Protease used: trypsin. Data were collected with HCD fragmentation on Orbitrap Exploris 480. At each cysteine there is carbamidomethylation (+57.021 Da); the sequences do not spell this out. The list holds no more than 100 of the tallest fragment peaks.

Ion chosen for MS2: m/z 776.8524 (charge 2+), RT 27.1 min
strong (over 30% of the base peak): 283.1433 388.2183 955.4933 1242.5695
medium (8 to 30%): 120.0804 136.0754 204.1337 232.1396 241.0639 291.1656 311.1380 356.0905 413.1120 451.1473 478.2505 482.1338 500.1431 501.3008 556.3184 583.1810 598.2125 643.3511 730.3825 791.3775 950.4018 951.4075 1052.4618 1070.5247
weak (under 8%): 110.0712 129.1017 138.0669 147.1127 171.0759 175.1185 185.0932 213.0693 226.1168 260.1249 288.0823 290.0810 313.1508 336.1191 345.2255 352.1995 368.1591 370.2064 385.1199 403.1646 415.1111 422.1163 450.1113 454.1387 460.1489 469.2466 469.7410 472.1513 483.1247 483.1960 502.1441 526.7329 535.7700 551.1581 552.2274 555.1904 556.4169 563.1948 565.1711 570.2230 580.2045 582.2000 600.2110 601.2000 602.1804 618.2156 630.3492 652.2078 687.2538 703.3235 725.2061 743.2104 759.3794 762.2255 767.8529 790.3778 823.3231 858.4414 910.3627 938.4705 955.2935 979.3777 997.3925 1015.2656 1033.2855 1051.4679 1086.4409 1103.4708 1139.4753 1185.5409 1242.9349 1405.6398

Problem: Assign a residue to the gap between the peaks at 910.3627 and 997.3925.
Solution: A gap of 87.0298 fits serine (S), residue mass 87.0320.

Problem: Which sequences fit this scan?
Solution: FYGDDPQSSPNLGR
ID confidence: 0.99

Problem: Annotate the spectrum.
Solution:
175.1185 y1
232.1396 y2
345.2255 y3
556.3184 y5
643.3511 y6
730.3825 y7
858.4414 y8
955.4933 y9
478.2505 y9(2+)
1070.5247 y10
535.7700 y10(2+)
1185.5409 y11
1242.5695 y12
1405.6398 y13
703.3235 y13(2+)
311.1380 b2
368.1591 b3
598.2125 b5
823.3231 b7
910.3627 b8
997.3925 b9
938.4705 y9-17
469.2466 y9-18(2+)
469.7410 y9-17(2+)
580.2045 b5-18
979.3777 b9-18
283.1433 a2
767.8529 parent-18(2+)
185.0932 int(SP)
226.1168 int(PQ)
288.0823 int(GDD)
313.1508 int(PQS)
336.1191 int(YGD)
451.1473 int(YGDD)
120.0804 immonium F
136.0754 immonium Y

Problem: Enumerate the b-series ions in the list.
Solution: b2, b3, b5, b7, b8 and b9.

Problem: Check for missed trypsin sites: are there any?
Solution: Zero.